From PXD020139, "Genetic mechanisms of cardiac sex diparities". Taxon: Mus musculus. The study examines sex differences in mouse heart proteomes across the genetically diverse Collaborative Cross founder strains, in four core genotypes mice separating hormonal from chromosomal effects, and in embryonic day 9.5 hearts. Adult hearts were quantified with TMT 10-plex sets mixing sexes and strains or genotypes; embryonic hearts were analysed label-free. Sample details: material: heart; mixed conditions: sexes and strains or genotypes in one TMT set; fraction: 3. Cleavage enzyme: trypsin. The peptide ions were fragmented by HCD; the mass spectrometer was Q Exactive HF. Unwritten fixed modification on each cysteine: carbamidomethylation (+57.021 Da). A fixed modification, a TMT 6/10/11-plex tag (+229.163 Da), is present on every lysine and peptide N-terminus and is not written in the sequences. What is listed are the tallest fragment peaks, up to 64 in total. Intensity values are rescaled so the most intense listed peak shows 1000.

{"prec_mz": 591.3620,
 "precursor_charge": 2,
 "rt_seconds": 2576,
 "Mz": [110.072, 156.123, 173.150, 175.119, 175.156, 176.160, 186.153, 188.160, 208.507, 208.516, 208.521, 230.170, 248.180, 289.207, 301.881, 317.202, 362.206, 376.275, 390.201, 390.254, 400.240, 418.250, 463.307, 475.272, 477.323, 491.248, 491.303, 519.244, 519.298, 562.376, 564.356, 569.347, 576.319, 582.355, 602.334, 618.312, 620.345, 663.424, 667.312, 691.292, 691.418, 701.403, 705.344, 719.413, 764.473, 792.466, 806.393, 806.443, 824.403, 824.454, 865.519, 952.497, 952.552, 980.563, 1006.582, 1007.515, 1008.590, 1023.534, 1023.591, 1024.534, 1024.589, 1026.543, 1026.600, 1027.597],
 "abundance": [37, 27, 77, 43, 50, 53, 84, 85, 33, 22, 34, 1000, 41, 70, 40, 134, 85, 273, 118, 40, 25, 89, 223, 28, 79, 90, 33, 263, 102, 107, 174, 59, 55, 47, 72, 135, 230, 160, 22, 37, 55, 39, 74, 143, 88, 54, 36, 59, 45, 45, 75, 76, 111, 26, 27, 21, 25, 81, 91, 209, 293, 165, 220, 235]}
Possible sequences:
  STTTVSK | firm, 99%
Mods: only the fixed ones; Molecular formula: C45[13C]8H94N10[15N]2O17; Precursor mass error: +2.2 ppm; Intensity explained: 46%; Backbone bonds with an ion: 6 of 6; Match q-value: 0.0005; Protein: LIM domain-binding protein 3 (Ldb3, Q9JKS4); Organism: Mus musculus; Observed mass: 1180.709 Da; Residues whose order the peaks leave open: none
Marked peaks:
y1: 376.275
y2: 463.307
y3: 562.376
y4: 663.424
y5: 764.473
y6: 865.519
b1: 317.202
b2: 418.250
b3: 519.298
b4: 620.345
b5: 719.413
b6: 806.443
b2-H2O: 400.240
b4-H2O: 602.334
b5-H2O: 701.403
a1: 289.207
a2: 390.254
a3: 491.303
a5: 691.418
precursor-H2O 2+: 582.355
whole tag: 230.170